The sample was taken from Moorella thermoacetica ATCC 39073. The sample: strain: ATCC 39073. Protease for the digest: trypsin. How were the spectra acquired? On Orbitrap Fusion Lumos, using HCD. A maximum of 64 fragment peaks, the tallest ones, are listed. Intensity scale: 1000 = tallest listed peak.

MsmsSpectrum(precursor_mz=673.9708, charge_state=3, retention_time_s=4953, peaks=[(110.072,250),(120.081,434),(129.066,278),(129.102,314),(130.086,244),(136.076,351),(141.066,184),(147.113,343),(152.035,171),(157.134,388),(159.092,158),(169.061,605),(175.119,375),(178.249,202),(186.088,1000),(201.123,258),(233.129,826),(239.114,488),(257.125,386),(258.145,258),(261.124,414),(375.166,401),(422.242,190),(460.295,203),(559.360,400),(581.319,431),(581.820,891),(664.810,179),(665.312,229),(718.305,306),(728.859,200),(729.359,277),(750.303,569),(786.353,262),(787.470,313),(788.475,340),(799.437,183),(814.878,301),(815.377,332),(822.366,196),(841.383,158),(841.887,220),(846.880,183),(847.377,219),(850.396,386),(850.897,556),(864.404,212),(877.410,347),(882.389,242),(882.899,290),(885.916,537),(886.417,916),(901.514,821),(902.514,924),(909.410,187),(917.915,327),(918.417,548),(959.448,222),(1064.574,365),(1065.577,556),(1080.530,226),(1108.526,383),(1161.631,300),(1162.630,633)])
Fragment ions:
imm(F) 120.081
y1-H2O 129.102
y1-NH3 130.086
y1 147.113
b2-NH3 169.061
b2 186.088
b3-H2O 239.114
b3 257.125
y2-NH3 258.145
y3 422.242
y15-CH4SO²⁺ 814.878
y15-CH4SO²⁺ isotope 815.377
y15²⁺ 846.880
y15²⁺ isotope 847.377
y16-CH4SO²⁺ 850.396
y16-CH4SO²⁺ isotope 850.897
y16²⁺ 882.389
y17-CH4SO²⁺ 885.916
y17-CH4SO²⁺ isotope 886.417
y17-NH3²⁺ 909.410
y17²⁺ 917.915
y17²⁺ isotope 918.417
Rank 1: GQAAGDLM[Oxidation]ITESAAEVFQK with a calcium ion in place of two protons (+37.947 Da) (unlocalised)
Assignment confidence: 0.40
Lower-ranked matches: none